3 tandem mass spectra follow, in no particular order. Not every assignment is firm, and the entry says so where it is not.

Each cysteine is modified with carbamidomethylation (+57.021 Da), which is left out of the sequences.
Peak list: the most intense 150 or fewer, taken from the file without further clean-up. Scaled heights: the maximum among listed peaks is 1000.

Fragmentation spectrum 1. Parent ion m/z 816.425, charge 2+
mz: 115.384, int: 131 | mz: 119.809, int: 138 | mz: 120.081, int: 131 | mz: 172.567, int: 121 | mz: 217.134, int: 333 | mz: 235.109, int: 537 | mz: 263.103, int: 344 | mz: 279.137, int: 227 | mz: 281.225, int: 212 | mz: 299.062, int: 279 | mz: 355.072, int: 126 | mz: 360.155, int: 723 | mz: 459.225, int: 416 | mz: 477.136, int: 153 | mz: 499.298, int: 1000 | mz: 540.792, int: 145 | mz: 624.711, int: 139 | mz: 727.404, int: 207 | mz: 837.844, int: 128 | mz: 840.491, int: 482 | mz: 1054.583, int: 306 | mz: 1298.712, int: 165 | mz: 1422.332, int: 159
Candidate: DFAPFDVILDPVGAR (very likely, 90%)
Theoretical neutral mass: 1630.8355 Da; Bond coverage: 6 of 14
Ions assigned:
120.081,immonium F
235.109,a2
263.103,b2
360.155,internal-PFD
459.225,internal-PFDV
499.298,y5
727.404,y7
840.491,y8
1054.583,y10
1298.712,y12

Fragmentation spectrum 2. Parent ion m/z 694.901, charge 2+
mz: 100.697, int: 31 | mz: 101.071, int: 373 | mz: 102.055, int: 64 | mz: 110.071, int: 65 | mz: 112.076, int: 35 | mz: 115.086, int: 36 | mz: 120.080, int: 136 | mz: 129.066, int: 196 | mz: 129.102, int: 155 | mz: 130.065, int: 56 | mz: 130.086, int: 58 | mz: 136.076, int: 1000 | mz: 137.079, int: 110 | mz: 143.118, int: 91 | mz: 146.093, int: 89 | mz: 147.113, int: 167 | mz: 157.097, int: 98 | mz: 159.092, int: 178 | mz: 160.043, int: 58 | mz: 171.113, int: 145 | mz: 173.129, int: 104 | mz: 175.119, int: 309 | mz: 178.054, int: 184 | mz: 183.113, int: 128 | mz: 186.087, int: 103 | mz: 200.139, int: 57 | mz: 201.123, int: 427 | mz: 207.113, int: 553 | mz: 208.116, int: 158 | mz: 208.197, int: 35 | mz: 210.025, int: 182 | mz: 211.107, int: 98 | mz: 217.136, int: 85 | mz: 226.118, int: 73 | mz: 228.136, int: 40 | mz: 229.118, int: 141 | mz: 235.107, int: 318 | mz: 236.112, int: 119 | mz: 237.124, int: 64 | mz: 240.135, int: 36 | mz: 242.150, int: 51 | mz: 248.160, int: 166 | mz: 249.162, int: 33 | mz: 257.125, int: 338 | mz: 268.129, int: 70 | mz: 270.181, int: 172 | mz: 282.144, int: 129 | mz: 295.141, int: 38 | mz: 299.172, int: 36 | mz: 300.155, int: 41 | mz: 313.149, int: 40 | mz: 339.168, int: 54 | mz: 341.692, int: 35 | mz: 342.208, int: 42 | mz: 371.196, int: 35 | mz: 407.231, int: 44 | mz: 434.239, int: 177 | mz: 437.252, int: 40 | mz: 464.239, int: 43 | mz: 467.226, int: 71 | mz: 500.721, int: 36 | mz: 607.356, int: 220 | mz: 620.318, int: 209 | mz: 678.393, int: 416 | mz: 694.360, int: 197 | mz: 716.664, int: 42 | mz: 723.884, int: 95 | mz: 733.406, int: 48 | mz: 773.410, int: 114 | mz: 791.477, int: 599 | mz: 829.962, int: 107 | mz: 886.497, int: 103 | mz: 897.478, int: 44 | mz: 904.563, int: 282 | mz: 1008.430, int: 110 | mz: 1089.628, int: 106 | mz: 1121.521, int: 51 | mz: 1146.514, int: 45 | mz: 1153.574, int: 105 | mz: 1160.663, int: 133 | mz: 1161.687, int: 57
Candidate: EVAGQIIAGIYVR (near certain, 99%)
Theoretical neutral mass: 1387.7823 Da; Bond coverage: 8 of 12
Ions assigned:
101.071,immonium Q
102.055,a1
136.076,immonium Y
137.079,immonium Y M+1
175.119,y1
201.123,a2
211.107,b2-H2O
228.136,internal-VAG
229.118,b2
242.150,internal-IAG
257.125,internal-AGQ
282.144,b3-H2O
299.172,internal-GQI
300.155,b3
339.168,b4-H2O
437.252,y3
467.226,b5-H2O
607.356,y5
678.393,y6
791.477,y7
904.563,y8

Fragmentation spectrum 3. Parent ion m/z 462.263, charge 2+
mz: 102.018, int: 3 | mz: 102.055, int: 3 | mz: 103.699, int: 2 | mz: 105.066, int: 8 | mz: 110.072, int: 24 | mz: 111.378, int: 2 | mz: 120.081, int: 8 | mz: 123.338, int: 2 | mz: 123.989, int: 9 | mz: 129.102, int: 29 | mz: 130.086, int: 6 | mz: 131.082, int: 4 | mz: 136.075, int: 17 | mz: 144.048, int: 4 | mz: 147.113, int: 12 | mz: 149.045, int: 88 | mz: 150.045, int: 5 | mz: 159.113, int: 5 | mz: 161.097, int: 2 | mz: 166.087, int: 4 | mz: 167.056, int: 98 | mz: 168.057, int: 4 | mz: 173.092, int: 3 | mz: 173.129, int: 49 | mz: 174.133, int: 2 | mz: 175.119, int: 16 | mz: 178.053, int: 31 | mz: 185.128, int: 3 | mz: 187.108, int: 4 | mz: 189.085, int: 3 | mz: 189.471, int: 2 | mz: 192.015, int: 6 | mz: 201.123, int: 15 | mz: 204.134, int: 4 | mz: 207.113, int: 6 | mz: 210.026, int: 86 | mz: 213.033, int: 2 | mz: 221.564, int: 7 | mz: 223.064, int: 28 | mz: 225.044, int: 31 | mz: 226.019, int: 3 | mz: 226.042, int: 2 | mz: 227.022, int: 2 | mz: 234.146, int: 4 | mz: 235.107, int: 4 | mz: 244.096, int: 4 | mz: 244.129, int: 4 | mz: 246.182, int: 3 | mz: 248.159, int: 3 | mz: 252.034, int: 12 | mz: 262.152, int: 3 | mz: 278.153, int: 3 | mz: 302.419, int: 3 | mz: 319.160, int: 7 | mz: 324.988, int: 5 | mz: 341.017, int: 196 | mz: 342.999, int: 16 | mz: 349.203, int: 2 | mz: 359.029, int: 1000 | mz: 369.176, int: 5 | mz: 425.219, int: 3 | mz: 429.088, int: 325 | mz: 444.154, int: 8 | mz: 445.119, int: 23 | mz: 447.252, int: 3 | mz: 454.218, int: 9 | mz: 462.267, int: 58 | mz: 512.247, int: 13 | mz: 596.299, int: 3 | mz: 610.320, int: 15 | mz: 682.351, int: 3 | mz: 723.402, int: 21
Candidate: SLLYKDGK (likely, 80%); or LSLDYGKK (long shot, 10%)
Different peptides fit this precursor.
Ions assigned for the leading candidate:
129.102,y1-H2O
130.086,y1-NH3
136.075,immonium Y
147.113,y1
173.129,a2
174.133,a2 M+1
187.108,y2-NH3
201.123,b2
204.134,y2
319.160,y3
447.252,y4
462.267,parent++
610.320,y5
723.402,y6

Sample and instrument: Proteolysis: trypsin. The peptides were measured on Orbitrap Fusion. Where isotope peaks gave a fragment's charge, it was converted to its singly charged m/z.